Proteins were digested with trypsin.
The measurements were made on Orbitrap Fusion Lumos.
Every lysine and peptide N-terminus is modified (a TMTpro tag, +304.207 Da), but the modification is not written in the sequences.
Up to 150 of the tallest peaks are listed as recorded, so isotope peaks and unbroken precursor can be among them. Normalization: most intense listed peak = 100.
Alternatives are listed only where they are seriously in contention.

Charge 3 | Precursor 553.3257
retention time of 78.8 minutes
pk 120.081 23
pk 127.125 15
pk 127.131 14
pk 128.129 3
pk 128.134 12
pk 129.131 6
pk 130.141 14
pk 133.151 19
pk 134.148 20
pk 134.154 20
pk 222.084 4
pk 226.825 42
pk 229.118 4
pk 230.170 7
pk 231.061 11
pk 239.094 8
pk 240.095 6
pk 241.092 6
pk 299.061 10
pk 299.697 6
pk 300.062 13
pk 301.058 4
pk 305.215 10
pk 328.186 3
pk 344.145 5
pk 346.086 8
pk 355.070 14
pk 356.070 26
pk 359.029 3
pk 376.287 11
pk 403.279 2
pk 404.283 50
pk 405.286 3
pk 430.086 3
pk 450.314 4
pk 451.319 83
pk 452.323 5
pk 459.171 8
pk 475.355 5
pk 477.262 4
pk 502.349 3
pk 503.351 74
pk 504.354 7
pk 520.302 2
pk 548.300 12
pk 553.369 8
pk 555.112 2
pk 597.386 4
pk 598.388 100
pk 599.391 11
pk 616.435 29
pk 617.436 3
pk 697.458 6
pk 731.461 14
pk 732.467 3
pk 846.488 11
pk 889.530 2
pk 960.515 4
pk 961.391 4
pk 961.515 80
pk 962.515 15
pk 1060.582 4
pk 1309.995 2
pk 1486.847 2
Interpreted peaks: 120.08 (immonium F); 127.13 (reporter); 127.13 (reporter); 128.13 (reporter); 128.13 (reporter); 129.13 (reporter); 130.14 (reporter); 133.15 (reporter); 134.15 (reporter); 134.15 (reporter); 229.12 (LD internal); 231.06 (DD internal); 299.70 (y2(2+)); 305.22 (cleaved tag); 328.19 (VLD internal); 344.15 (LDD internal); 346.09 (DDD internal); 376.29 (a1); 404.28 (b1); 405.29 (b1+i); 451.32 (y1); 452.32 (y1+i); 459.17 (LDDD internal); 475.36 (a2); 503.35 (b2); 504.35 (b2+i); 598.39 (y2); 599.39 (y2+i); 616.44 (b3); 617.44 (b3+i); 697.46 (y3); 731.46 (b4); 732.47 (b4+i); 846.49 (b5); 961.52 (b6); 962.52 (b6+i); 1060.58 (b7)
Ranking:
1) VVLDDDVFK - 0.99
Mods: only the fixed ones
Chemical formula: C64[13C]14H126N12[15N]4O22
Error: -1.9 ppm
Intensity explained: 78%
Cleavages seen: 8 of 8
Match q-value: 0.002
Residues whose order the peaks leave open: none